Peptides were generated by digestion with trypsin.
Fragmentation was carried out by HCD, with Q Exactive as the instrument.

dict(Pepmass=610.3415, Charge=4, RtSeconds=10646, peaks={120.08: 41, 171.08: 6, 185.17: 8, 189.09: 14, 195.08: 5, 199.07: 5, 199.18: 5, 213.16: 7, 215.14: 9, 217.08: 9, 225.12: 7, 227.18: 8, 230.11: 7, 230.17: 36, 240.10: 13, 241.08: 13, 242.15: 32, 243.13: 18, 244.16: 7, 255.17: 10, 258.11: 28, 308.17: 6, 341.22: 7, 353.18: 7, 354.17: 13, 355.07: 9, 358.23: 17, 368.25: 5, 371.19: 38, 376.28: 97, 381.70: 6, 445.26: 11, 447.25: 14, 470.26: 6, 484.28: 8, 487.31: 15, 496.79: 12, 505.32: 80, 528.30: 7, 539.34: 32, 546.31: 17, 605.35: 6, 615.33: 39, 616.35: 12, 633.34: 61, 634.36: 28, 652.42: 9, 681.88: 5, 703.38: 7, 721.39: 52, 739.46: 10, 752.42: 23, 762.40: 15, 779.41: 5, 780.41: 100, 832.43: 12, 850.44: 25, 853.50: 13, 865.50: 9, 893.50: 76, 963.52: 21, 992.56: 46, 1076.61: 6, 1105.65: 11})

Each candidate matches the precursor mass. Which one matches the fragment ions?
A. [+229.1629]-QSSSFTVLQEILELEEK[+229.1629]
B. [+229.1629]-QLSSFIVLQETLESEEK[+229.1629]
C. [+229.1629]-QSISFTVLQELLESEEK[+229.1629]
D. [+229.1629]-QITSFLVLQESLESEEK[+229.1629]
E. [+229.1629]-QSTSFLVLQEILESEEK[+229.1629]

Answer: E

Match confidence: 99%
Annotated peaks:
y1 376.28
y2 505.32
y3 634.36
y4 721.39
y5 850.44
y6 963.52
y7 1076.61
b1 358.23
b2 445.26
b3 546.31
b4 633.34
b5 780.41
b6 893.50
b7 992.56
b8 1105.65
y2-H2O 487.31
y2-H2O++ 244.16
y3-H2O 616.35
y4-H2O 703.38
y5-H2O 832.43
b3-H2O 528.30
b4-H2O 615.33
b5-H2O 762.40
a4 605.35
a5 752.42
a6 865.50
ST-H2O internal 171.08
LV-CO internal 185.17
ST internal 189.09
ES-H2O internal 199.07
IL-CO internal 199.18
LV internal 213.16
EI-CO internal 215.14
ES internal 217.08
EI-H2O internal 225.12
IL internal 227.18
QE-CO internal 230.11
QE-H2O internal 240.10
LQ internal 242.15
EI internal 243.13
QE internal 258.11
VLQ internal 341.22
LQE-H2O internal 353.18
LQE internal 371.19
VLQE internal 470.26
LQEI internal 484.28
imm F 120.08
intact tag 230.17